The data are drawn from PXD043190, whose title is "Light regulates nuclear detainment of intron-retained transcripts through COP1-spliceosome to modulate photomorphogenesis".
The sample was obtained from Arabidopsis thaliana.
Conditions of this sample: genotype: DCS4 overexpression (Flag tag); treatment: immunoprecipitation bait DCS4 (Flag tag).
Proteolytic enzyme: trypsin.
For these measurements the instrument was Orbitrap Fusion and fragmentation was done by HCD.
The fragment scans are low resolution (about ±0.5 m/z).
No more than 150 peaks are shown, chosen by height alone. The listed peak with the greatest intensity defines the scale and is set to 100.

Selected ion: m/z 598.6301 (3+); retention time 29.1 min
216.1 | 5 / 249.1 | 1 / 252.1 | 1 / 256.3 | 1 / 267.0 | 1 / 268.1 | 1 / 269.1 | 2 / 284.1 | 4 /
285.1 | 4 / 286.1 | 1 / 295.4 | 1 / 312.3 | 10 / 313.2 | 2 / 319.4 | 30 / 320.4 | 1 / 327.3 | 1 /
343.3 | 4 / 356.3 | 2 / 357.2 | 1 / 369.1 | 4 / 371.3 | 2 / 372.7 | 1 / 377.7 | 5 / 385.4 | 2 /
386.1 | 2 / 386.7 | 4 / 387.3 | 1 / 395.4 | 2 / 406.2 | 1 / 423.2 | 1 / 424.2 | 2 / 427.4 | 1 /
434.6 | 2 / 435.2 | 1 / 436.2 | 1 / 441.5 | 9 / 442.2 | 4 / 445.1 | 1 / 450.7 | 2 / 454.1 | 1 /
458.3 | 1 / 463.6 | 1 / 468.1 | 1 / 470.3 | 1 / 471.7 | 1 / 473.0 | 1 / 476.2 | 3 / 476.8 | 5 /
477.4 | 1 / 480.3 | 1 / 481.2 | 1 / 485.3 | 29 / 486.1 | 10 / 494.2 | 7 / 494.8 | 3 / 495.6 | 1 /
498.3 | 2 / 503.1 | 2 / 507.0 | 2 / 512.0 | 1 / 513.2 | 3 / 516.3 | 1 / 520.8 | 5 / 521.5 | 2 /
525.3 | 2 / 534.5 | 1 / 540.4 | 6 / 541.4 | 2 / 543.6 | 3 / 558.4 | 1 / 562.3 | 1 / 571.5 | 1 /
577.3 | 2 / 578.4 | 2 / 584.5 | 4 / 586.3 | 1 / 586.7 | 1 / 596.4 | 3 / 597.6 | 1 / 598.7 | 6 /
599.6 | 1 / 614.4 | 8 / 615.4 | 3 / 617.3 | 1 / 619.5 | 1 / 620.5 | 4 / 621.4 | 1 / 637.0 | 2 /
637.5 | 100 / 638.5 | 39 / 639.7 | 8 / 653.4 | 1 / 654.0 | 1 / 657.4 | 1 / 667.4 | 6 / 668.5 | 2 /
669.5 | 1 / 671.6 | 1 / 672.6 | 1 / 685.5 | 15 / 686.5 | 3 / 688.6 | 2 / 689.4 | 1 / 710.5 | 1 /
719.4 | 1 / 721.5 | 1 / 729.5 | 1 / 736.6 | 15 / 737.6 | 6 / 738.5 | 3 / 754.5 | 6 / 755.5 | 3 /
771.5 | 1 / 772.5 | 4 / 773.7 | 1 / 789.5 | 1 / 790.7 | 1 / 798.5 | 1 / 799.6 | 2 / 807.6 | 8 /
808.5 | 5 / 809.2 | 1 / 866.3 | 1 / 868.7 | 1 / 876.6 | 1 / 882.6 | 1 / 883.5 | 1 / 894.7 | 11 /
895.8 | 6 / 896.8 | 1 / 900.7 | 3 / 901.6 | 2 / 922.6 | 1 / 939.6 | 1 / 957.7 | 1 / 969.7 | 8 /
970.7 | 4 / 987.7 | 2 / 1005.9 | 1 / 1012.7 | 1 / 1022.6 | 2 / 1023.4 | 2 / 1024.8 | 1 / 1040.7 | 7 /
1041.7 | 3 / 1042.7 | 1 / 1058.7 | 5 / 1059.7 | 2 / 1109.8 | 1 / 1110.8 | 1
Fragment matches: y2 +HR at 312.3, y3 +E at 441.5, y4 +V at 540.4, y5 +P at 637.5, y5^2 at 319.4, y6 +V at 736.6, y7 +A at 807.6, y8 +S at 894.7, y9 +Q at 1022.6, b7 at 614.4, b8 +A at 685.5, b9 +S at 772.5, b12 +QSA at 1058.7, y5-17 at 620.5, b7-18 at 596.4, b9-18 at 754.5, b11-18^2 at 485.3, y4 isotope at 541.4, b7 isotope at 615.4, y5-17 isotope at 621.4, y5 isotope at 638.5, b8 isotope at 686.5, y6 isotope at 737.6, b9-18 isotope at 755.5, b9 isotope at 773.7, y7 isotope at 808.5, y8 isotope at 895.8, y9 isotope at 1023.4, b12 isotope at 1059.7
Top candidate: TPGESAAASQSAVPVEHR
Confidence in the match: high, 99%
Next best: -
Chemical formula: C74H120N24O28; Calculated mass: 1792.8704 Da; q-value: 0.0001; Species: Arabidopsis thaliana; Precursor neutral mass: 1792.868 Da